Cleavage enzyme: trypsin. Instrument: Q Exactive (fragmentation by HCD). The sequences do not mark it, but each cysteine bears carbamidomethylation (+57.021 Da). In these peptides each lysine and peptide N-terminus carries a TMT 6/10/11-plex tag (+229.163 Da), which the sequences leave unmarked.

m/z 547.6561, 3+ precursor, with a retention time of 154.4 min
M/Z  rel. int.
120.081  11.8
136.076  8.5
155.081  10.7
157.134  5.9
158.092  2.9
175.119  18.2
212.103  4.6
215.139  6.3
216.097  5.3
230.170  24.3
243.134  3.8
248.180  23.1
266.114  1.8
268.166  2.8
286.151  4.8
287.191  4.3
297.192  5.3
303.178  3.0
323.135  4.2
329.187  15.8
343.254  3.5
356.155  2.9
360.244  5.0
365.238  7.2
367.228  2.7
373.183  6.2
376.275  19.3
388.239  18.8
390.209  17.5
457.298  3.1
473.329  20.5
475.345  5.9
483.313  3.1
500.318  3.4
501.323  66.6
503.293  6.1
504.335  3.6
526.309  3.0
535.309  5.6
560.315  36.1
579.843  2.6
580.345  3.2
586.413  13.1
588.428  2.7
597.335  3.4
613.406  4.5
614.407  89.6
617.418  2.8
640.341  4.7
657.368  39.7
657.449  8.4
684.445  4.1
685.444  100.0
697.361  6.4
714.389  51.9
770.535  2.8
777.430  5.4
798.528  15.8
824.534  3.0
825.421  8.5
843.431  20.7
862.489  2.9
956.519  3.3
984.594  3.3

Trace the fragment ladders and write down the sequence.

Precursor neutral mass is 1639.946 Da (m/z 547.6561, charge state 3+).

y ions read from the C-terminal end; the starting point is water plus a proton (19.018):
y1 175.119: +156.101 = R
y2 303.178: +128.059 = Q
y3 390.209: +87.031 = S
y4 503.293: +113.084 = L/I
y5 560.315: +57.022 = G
y6 657.368: +97.053 = P
y7 714.389: +57.021 = G
y8 843.431: +129.042 = E
y9 956.519: +113.088 = L/I
Last y -> MH+ (whole peptide): 684.43 = a gap, not read here

b series, N-terminal residue first, counted from a proton (1.007):
b1 287.191: +286.184 = G with the terminal +229.16
b2 388.239: +101.048 = T
b3 501.323: +113.084 = L/I
b4 614.407: +113.084 = L/I
b5 685.444: +71.037 = A
b6 798.528: +113.084 = L/I
b(n) 984.594: +186.066 = a gap, perhaps W, or A + D, or E + G

The peptide in the match is GTLLALEGPGLSQR, at 1639.946 Da by calculation. Note that the steps do not separate L from I.

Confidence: 99%
Peak identities: 155.081 is int GP, 158.092 is y1-NH3, 175.119 is y1, 212.103 is int GPG, 215.139 is int TL, 216.097 is int SQ, 230.170 is whole tag, 243.134 is int LE, 268.166 is int PGL, 286.151 is y2-NH3, 287.191 is b1, 303.178 is y2, 329.187 is y6++, 360.244 is a2, 373.183 is y3-NH3, 388.239 is b2, 390.209 is y3, 473.329 is a3, 483.313 is b3-H2O, 501.323 is b3, 503.293 is y4, 560.315 is y5, 586.413 is a4, 614.407 is b4, 640.341 is y6-NH3, 657.368 is y6, 657.449 is a5, 685.444 is b5, 697.361 is y7-NH3, 714.389 is y7, 770.535 is a6, 798.528 is b6, 825.421 is y8-H2O, 843.431 is y8, 956.519 is y9, 984.594 is b8